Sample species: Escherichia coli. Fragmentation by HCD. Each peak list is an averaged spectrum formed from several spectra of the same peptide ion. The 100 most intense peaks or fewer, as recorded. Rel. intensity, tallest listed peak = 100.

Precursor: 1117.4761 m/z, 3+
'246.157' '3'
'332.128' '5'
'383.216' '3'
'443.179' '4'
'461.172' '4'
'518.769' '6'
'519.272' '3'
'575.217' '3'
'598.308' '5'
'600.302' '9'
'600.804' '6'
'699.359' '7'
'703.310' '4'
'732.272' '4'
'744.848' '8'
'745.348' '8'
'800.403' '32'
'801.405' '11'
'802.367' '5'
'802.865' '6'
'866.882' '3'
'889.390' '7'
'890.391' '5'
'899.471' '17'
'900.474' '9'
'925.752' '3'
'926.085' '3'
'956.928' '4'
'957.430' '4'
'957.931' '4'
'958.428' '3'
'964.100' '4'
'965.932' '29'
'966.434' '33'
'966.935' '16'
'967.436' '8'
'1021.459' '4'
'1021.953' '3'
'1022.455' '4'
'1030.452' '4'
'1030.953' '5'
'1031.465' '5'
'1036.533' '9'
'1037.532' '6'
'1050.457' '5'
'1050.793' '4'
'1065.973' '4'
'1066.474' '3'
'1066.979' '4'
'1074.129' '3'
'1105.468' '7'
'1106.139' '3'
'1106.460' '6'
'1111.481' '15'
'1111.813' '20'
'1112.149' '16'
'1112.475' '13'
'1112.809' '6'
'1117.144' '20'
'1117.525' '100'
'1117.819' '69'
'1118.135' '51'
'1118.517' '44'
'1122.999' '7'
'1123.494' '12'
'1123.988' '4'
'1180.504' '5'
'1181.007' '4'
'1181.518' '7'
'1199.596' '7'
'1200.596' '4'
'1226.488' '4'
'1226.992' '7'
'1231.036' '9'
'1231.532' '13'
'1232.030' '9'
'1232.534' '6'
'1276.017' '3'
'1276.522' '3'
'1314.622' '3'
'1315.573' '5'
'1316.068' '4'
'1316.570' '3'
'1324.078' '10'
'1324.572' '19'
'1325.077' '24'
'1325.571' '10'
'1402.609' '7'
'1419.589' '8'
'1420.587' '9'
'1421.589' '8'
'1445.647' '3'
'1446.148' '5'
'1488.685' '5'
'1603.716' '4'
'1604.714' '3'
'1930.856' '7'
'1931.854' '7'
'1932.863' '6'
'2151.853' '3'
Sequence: MAEENKWTDN(+0.98)AEPTEDSSDYHVTTSQHAR (confidence 0.95)
Mods: deamidation on N10
Explained intensity: 55%
Source protein: Translation initiation factor IF-2 (infB, P0A705)
Position in protein: 209-237
Organism: Escherichia coli
Annotated peaks:
246.157	y2
332.128	b3
383.216	y3
443.179	int(PTED)
461.172	b4
518.769	y9++
519.272	y9++ iso1
575.217	b5
598.308	y5
600.302	y10++
600.804	y10++ iso1
699.359	y6
703.310	b6
744.848	y13++
745.348	y13++ iso1
800.403	y7
801.405	y7 iso1
802.367	y14++
802.865	y14++ iso1
866.882	y15++
889.390	b7
890.391	b7 iso1
899.471	y8
900.474	y8 iso1
956.928	y17-H2O++
957.430	y17-H2O++ iso1
957.931	y17-H2O++ iso2
958.428	y17-H2O++ iso3
965.932	y17++
966.434	y17++ iso1
966.935	y17++ iso2
967.436	y17++ iso3
1021.459	y18-H2O++
1021.953	y18-H2O++ iso1
1022.455	y18-H2O++ iso2
1030.452	y18++
1030.953	y18++ iso1
1031.465	y18++ iso2
1036.533	y9
1037.532	y9 iso1
1065.973	y19++
1066.474	y19++ iso1
1066.979	y19++ iso2
1105.468	b9
1106.460	b9 iso1
1111.481	p-H2O+++
1111.813	p-H2O+++ iso1
1112.149	p-H2O+++ iso2
1112.475	p-H2O+++ iso3
1123.494	y20++
1123.988	y20++ iso1
1199.596	y10
1200.596	y10 iso1
1276.017	b22++
1276.522	b22++ iso1
1314.622	y11
1324.572	y23++
1325.077	y23++ iso1
1325.571	y23++ iso2
1445.647	y25++
1446.148	y25++ iso1
1488.685	y13
1603.716	y14
1604.714	y14 iso1
1930.856	y17
1931.854	y17 iso1
1932.863	y17 iso2
2151.853	b19